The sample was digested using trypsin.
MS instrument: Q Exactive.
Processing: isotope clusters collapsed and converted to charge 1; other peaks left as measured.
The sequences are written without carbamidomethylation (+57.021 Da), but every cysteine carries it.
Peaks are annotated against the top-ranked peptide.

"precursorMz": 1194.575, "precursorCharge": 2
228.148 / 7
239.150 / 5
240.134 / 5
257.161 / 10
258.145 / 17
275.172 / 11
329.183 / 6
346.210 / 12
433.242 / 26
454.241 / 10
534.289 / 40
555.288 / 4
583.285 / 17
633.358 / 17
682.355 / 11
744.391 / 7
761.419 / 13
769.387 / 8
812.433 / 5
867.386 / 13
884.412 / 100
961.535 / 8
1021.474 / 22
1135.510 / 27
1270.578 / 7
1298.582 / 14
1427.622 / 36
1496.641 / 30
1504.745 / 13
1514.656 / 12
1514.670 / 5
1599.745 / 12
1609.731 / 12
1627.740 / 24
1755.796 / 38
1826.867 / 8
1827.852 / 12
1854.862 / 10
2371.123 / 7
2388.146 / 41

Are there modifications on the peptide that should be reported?
No, none.

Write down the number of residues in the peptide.
Length: 21 residues.

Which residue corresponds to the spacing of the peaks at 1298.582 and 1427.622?
The spacing of 129.040 matches glutamate (E), whose residue mass is 129.043.

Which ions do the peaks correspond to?
228.148: b2, 257.161: y2-H2O, 258.145: y2-NH3, 275.172: y2, 329.183: y3-NH3, 346.210: y3, 433.242: y4, 454.241: b4, 534.289: y5, 555.288: a5, 583.285: b5, 633.358: y6, 682.355: b6, 744.391: y7-NH3, 761.419: y7, 769.387: b7, 867.386: b8-NH3, 884.412: b8, 961.535: y9, 1021.474: b9, 1135.510: b10, 1270.578: a11, 1298.582: b11, 1427.622: b12, 1496.641: b13-H2O, 1504.745: y13, 1514.656: b13, 1599.745: a14, 1609.731: b14-H2O, 1627.740: b14, 1755.796: b15, 1826.867: a16, 1854.862: b16, 2388.146: precursor

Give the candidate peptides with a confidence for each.
RAPEEVSDHNYESIQVTSAQK (99%)

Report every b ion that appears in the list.
b2, b4, b5, b6, b7, b8, b9, b10, b11, b12, b13, b14, b15 and b16.